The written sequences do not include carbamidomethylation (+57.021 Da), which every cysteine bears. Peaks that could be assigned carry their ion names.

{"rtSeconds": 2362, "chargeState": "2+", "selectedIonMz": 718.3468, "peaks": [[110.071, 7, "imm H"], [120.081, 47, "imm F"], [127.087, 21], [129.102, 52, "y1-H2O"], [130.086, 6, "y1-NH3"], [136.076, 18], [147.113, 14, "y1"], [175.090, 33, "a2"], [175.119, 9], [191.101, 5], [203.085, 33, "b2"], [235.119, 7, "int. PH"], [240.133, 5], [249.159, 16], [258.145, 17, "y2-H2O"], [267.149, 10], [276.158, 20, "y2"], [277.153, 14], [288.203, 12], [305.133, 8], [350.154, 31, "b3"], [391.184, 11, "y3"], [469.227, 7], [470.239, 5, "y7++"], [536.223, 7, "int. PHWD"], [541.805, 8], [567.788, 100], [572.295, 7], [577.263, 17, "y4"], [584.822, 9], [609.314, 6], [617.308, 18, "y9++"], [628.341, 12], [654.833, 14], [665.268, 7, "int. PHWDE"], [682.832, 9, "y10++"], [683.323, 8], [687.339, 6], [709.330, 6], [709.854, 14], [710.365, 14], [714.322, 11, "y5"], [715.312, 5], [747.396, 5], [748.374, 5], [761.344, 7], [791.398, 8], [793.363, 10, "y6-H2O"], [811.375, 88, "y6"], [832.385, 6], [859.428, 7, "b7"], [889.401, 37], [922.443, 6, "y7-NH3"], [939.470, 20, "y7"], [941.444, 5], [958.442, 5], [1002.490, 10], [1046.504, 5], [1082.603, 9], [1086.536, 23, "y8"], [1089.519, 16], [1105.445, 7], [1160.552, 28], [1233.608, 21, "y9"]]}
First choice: AMFFKPHWDEK
Confidence: 99%
Alternatives: none
Mods: none
Formula: C69H94N16O16S
Monoisotopic mass: 1434.6754 Da
Precursor mass error: +2.5 ppm
Bonds covered: 10 of 10
Organism: Mus musculus
Observed mass: 1434.679 Da
Peptide ends: one end was not made by the enzyme
Stretches of unproven order: none

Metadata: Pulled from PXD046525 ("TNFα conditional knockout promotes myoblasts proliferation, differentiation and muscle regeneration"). The sample originates from Mus musculus. The sample: material: primary myoblasts; genotype: floxed control (Tnf flox); time: 2 days differentiation; extract: nuclear protein fraction. Protein cleavage by trypsin. Fragment spectra were generated by HCD and measured on Orbitrap Exploris 480.